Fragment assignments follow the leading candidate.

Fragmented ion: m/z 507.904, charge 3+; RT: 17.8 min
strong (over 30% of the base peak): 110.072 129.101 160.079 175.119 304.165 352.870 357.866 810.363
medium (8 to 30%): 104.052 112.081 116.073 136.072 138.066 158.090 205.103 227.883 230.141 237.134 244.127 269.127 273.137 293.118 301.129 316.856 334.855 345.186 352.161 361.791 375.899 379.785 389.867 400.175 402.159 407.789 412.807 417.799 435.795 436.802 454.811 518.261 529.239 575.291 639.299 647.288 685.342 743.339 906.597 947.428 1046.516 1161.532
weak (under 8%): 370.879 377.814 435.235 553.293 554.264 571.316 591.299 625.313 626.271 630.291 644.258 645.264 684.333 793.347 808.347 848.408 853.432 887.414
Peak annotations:
ion	m/z
y1	175.119
y2	304.165
y4	518.261
y5	647.288
y6	810.363
y7	947.428
y8	1046.516
y9	1161.532
b5	575.291
y1-NH3	158.090
y3-NH3	402.159
y6-NH3	793.347
a2	205.103
M immonium	104.052
H immonium	110.072
Match: MTKDVHYEVDER
Estimated probability: 99%
Could also be: n/a
Mods: none | Molecular formula: C64H100N18O23S | Backbone bonds with an ion: 8 of 11 | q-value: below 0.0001 | Species: Corynebacterium glutamicum | Observed mass: 1520.690 Da | Residues whose order the peaks leave open: M1-K3, V9-D10

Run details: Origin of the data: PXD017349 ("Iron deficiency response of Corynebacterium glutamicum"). Taxonomy: Corynebacterium glutamicum ATCC 13032. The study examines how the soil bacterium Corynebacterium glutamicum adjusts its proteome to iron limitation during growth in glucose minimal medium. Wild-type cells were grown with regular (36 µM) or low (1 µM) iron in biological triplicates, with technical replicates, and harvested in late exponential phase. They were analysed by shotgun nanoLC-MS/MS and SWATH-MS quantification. Sample details: strain: ATCC 13032; genotype: wild type; material: cells; medium: glucose minimal medium; time: late exponential phase; treatment: regular iron; dose: 36 µM iron. The sample was digested using trypsin. The peptides were measured on TripleTOF 6600.